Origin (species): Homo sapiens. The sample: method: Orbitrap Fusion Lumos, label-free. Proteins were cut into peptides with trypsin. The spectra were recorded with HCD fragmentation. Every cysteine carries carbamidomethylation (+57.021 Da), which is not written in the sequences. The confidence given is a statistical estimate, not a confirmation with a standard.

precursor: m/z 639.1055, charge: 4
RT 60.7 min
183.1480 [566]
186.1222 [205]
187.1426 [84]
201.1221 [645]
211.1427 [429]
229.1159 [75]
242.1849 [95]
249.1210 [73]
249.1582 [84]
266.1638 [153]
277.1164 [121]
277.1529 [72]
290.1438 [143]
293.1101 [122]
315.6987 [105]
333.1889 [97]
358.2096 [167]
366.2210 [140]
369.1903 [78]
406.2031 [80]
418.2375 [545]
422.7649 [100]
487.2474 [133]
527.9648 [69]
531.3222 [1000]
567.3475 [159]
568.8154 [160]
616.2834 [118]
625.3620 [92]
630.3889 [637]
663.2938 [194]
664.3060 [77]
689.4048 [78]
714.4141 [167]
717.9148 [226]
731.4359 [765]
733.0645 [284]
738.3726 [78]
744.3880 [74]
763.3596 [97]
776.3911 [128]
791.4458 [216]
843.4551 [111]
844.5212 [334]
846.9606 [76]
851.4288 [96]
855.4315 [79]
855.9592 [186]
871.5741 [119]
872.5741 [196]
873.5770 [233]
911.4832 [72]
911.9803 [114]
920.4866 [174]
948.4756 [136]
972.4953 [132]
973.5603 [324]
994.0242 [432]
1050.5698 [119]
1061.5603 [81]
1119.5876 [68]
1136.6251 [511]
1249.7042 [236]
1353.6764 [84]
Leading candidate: DLKPLFEEFGKIYELTVLKDR (99%)
Molecular formula: C120H189N27O34
Monoisotopic mass: 2552.3890 Da
Matched intensity: 85%
Backbone bonds with an ion: 18 of 20
Taxon: Homo sapiens
Neutral mass: 2552.393 Da
Annotated peaks: 183.15 -> internal PL-CO, 186.12 -> internal GK, 201.12 -> a2, 211.14 -> internal PL, 229.12 -> b2, 242.18 -> internal LK, 249.12 -> internal FE-CO, 249.16 -> internal IY-CO, 266.16 -> y4²⁺, 277.12 -> internal FE, 277.15 -> internal IY, 290.14 -> y2, 293.11 -> internal YE, 315.70 -> y5²⁺, 333.19 -> internal FGK, 358.21 -> internal PLF, 366.22 -> y6²⁺, 418.24 -> y3, 422.76 -> y7²⁺, 527.96 -> y13³⁺, 531.32 -> y4, 567.35 -> b5, 568.82 -> y9²⁺, 625.36 -> y10²⁺, 630.39 -> y5, 689.40 -> y11²⁺, 714.41 -> b6, 717.91 -> y12²⁺, 731.44 -> y6, 733.06 -> y18³⁺, 763.36 -> internal PLFEEF, 791.45 -> y13²⁺, 843.46 -> b7, 844.52 -> y7, 846.96 -> y14-H2O²⁺, 855.43 -> b14²⁺, 855.96 -> y14²⁺, 911.48 -> y15-H2O²⁺, 911.98 -> b15²⁺, 920.49 -> y15²⁺, 972.50 -> b8, 973.56 -> y8, 994.02 -> y16²⁺, 1050.57 -> y17²⁺, 1119.59 -> y9-NH3, 1136.63 -> y9, 1249.70 -> y10